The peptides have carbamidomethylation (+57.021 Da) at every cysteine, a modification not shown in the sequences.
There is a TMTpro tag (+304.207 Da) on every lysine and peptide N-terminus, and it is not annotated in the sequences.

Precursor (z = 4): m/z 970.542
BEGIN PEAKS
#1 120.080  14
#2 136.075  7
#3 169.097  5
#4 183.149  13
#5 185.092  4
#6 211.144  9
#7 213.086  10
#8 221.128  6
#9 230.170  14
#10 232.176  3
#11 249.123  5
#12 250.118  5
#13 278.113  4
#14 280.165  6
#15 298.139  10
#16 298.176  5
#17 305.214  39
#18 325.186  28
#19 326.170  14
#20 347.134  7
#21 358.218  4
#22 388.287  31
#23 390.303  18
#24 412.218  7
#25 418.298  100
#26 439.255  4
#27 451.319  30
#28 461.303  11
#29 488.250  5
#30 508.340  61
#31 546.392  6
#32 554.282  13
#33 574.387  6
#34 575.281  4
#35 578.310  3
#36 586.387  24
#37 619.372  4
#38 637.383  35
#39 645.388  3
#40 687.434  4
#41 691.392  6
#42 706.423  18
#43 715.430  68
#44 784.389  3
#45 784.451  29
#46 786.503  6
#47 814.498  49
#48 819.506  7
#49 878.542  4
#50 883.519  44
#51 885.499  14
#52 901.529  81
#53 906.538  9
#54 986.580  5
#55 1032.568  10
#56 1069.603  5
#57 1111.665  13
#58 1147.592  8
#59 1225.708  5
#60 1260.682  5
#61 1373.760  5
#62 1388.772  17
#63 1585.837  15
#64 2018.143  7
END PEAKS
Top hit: LPAEVSPINYSLCLKPDLLDFTFEGK
P(correct): 99%
Formula: C161[13C]21H287N33[15N]6O50S
Monoisotopic mass: 3878.1361 Da
Share of listed intensity explained: 89%
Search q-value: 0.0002
Source protein: Puromycin-sensitive aminopeptidase (Npepps, Q11011)
Residues: 55-80
Observed mass: 3878.139 Da
Order not shown by the fragments: P2-A3, P7-I8, S11-L14, P16-D17
Interpreted peaks:
mz,ion
120.080,imm(F)
136.075,imm(Y)
169.097,int(PA)
183.149,int(PI-CO)
185.092,int(SP)
211.144,int(PI)
213.086,int(PD)
221.128,int(FT-CO)
249.123,int(FT)
250.118,int(NY-CO)
278.113,int(NY)
280.165,int(SPI-H2O)
298.139,int(PAE)
298.176,int(SPI)
305.214,cleaved tag
325.186,int(PIN)
326.170,int(PDL)
390.303,a1
412.218,int(SPIN)
418.298,b1
439.255,int(PDLL)
451.319,y1
488.250,int(PINY)
508.340,y2
546.392,int(LK)
554.282,int(PDLLD)
575.281,int(PINYS)
586.387,b3
619.372,y3-H2O
637.383,y3
645.388,int(KPD)
687.434,a4
706.423,int(CLK)
715.430,b4
784.451,y4
786.503,a5
814.498,b5
819.506,int(LCLK)
883.519,b6-H2O
885.499,y5
901.529,b6
1032.568,y6
1111.665,b8
1147.592,y7
1225.708,b9
1260.682,y8
1373.760,y9
1388.772,b10
1585.837,y11
2018.143,y12

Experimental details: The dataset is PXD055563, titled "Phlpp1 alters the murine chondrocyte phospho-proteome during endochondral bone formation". The biological source of the sample is Mus musculus. The sample: material: chondrocytes; extract: total protein (unenriched); fraction: 03. The proteins were cleaved with trypsin. The mass spectrometer was Orbitrap Fusion Lumos.